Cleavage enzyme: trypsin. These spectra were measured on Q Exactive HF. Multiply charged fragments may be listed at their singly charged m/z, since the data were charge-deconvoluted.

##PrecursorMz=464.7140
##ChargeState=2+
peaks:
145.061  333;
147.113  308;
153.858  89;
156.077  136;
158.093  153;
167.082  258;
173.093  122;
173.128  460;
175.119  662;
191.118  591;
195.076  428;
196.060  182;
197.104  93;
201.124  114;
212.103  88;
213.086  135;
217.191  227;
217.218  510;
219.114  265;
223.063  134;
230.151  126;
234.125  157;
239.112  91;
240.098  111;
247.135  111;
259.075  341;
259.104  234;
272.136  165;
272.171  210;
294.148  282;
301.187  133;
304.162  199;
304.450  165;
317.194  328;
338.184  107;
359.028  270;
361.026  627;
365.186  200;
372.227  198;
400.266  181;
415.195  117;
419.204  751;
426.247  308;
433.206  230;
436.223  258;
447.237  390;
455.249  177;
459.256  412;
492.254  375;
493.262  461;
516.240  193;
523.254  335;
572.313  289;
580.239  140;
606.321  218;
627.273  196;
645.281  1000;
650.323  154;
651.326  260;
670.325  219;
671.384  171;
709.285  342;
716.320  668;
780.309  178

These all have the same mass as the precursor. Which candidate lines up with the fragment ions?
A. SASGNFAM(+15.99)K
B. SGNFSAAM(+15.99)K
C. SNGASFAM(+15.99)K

B, peptide SGNFSAAM(+15.99)K.

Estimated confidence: 0.99
Labelled peaks: 145.061 b2+, 147.113 y1+, 230.151 y2-CH4SO+, 259.104 b3+, 294.148 y2+, 301.187 y3-CH4SO+, 365.186 y3+, 372.227 y4-CH4SO+, 436.223 y4+, 459.256 y5-CH4SO+, 523.254 y5+, 670.325 y6+